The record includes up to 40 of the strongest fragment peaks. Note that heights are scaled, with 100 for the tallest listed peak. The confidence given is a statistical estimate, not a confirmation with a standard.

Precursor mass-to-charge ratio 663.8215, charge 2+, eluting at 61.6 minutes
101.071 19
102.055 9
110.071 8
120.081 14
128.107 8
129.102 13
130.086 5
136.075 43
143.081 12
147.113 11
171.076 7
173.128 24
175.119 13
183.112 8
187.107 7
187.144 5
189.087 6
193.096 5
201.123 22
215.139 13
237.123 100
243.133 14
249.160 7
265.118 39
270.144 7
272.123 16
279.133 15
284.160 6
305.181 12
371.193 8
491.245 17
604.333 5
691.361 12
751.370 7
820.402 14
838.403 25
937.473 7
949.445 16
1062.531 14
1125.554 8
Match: TYIEESIGESAK
Match probability: 90%
Modified residues: none; Calculated monoisotopic mass: 1325.6351 Da; Explained intensity: 60%; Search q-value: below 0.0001; From protein: Vesicular glutamate transporter 2.2 (slc17a6a, Q5W8I7); Location: 281-292
Ions assigned: 147.113: y1 | 305.181: y3 | 491.245: y5 | 604.333: y6 | 691.361: y7 | 820.402: y8 | 949.445: y9 | 1062.531: y10 | 265.118: b2 | 129.102: y1-H2O | 130.086: y1-NH3 | 201.123: y2-NH3 | 237.123: a2 | 215.139: internal-IE-CO | 243.133: internal-IE | 102.055: immonium E | 136.075: immonium Y

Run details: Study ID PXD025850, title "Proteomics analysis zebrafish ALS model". Derived from Danio rerio. Proteomics of 6 day old zebrafish larvae comparing a stable C9orf72 knockdown line (C9-miR, synthetic miRNA) with wild-type siblings. The study asks how reduced C9orf72 function alters the larval proteome in an ALS/FTD model. Sample conditions: material: whole larvae; time: 6 days post fertilization. Peptides were produced with trypsin as the protease. Mass spectrometer: Q Exactive.